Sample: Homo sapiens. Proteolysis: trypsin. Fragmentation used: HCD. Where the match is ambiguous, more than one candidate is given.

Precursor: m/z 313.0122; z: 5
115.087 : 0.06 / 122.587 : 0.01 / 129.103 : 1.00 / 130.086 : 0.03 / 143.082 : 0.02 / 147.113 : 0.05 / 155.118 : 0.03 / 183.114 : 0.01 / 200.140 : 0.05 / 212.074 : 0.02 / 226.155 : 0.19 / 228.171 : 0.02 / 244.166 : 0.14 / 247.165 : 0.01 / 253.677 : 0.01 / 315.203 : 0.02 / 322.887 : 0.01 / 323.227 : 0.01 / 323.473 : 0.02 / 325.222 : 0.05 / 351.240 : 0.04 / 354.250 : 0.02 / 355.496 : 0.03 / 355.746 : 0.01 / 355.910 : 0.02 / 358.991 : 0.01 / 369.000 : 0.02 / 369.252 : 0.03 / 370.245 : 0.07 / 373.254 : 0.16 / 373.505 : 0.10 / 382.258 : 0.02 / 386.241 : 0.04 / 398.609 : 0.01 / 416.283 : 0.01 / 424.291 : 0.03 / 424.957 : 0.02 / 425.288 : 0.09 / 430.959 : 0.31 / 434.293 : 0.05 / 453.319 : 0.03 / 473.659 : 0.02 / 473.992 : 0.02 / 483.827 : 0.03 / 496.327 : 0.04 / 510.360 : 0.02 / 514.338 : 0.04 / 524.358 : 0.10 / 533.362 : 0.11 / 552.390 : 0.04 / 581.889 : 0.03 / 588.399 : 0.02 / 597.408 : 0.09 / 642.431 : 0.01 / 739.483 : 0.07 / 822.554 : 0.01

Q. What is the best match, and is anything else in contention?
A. AAKPKVVKPKKAAPK
Assignment confidence: secure
Also possible: none in contention

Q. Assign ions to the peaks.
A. a2+ = 115.087 | y2++ = 122.587 | y1-H2O+ = 129.103 | y1-NH3+ = 130.086 | b2+ = 143.082 | y1+ = 147.113 | y2-H2O+ = 226.155 | y2+ = 244.166 | y7+++ = 247.165 | y3+ = 315.203 | y9+++ = 322.887 | internal PKV = 325.222 | internal KPK = 354.250 | y10+++ = 355.910 | y7++ = 370.245 | y4+ = 386.241 | y11+++ = 398.609 | b12+++ = 416.283 | internal PKVV = 424.291 | internal AKPK = 425.288 | y12+++ = 430.959 | y8++ = 434.293 | internal KPKV = 453.319 | y13+++ = 473.659 | y13+++ isotope = 473.992 | y9++ = 483.827 | b5+ = 496.327 | y5+ = 514.338 | b10++ = 524.358 | y10++ = 533.362 | internal PKVVK = 552.390 | b11++ = 588.399 | y11++ = 597.408 | y6+ = 642.431 | y7+ = 739.483 | b8+ = 822.554

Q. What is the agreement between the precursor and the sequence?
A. m/z calculated: 313.0121. Resulting error: +0.4 ppm.

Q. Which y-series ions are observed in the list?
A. y1, y2, y3, y4, y5, y6, y7, y8, y9, y10, y11, y12 and y13.

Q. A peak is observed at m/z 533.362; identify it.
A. At m/z 533.362: y10++, corresponding to the last 10 residues (VVKPKKAAPK), charge 2+.